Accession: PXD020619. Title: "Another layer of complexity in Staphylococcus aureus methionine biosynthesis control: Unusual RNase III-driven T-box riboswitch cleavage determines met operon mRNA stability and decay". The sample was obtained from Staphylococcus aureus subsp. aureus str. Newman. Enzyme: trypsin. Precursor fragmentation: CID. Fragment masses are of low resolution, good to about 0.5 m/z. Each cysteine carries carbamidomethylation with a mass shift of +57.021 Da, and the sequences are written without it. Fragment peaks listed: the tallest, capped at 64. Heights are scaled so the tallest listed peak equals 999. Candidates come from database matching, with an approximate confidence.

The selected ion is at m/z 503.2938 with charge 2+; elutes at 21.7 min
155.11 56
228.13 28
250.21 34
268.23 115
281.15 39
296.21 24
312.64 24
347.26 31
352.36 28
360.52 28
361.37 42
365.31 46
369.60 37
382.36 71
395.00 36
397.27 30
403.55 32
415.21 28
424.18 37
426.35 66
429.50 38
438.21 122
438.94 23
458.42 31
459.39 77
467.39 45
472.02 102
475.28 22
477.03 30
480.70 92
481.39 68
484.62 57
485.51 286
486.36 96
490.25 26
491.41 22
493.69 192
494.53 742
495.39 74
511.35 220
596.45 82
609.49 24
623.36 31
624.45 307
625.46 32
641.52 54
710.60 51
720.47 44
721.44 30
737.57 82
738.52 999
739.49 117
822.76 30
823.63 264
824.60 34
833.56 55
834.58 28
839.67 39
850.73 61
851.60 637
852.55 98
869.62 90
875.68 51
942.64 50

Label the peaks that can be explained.
738.52 -> b6, 494.53 -> precursor-H2O 2+, 851.60 -> b7, 624.45 -> b5, 823.63 -> a7, 511.35 -> b4, 739.49 -> b6 13C, 268.23 -> a2 or y2, 852.55 -> b7 13C, 596.45 -> a5, 382.36 -> y3, 833.56 -> b7-H2O, 710.60 -> y6, 365.31 -> y3-NH3, 720.47 -> b6-H2O, 625.46 -> b5 13C, 397.27 -> b3, 296.21 -> b2, 609.49 -> y5

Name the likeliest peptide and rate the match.
R(+10)ETNLNIK(+8) - 99%

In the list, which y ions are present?
y3, y5 and y6.

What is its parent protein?
Small ribosomal subunit protein uS13 (rpsM, A6QJ68), residues 71 to 78.